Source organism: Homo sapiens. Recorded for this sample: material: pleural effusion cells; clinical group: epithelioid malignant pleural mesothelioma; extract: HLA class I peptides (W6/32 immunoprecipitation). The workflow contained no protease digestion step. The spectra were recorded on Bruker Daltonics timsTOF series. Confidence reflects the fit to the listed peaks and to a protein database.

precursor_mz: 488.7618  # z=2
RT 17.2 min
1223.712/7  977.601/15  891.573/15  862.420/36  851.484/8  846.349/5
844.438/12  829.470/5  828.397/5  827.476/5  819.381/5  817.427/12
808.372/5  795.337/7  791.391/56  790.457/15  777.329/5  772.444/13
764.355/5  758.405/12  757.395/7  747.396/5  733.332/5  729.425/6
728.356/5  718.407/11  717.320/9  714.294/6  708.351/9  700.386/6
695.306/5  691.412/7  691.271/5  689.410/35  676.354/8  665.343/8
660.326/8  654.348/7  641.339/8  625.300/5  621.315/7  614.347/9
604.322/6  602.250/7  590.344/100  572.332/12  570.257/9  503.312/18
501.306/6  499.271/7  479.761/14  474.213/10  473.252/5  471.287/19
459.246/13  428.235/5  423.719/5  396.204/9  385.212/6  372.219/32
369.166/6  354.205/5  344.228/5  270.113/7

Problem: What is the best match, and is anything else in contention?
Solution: {"GETVSGKVSL": "very high, 99%"}

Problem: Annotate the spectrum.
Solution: 503.31 = y5 | 590.34 = y6 +S | 689.41 = y7 +V | 790.46 = y8 +T | 474.21 = b5 | 572.33 = y6-H2O | 772.44 = y8-H2O | 828.40 = b9-NH3 | 479.76 = precursor-H2O++ | 372.22 = int VSGK